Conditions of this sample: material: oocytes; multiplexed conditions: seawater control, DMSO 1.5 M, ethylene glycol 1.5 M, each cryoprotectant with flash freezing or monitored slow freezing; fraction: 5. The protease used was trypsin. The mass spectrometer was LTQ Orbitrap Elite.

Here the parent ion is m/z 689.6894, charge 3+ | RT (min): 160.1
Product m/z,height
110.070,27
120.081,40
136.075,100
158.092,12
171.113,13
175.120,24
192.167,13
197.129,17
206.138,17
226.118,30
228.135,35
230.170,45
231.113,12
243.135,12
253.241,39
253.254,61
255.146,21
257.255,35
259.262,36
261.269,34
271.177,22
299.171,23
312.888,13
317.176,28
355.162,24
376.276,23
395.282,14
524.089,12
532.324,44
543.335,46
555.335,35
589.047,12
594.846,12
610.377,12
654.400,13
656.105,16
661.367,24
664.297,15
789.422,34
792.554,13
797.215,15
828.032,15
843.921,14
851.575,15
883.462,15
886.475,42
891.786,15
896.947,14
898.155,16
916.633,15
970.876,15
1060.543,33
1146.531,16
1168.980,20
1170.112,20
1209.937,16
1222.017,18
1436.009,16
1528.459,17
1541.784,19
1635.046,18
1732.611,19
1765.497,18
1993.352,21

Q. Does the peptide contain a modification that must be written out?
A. No, there is none to report.

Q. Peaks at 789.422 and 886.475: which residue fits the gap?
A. The gap amounts to 97.053; the matching residue is proline (P) at residue mass 97.053.

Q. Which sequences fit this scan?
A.
1. LGGALEFGYVSSPQEFIPR, probability 0.99

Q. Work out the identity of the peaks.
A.
120.081: immonium F
136.075: immonium Y
158.092: y1-17
171.113: b2
175.120: y1
228.135: b3
255.146: y2-17
271.177: a4
299.171: b4
355.162: PQE internal
532.324: y4
661.367: y5
789.422: y6
886.475: y7
1060.543: y9

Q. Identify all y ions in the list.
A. y1, y4, y5, y6, y7 and y9.

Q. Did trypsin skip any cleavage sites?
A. The peptide contains none.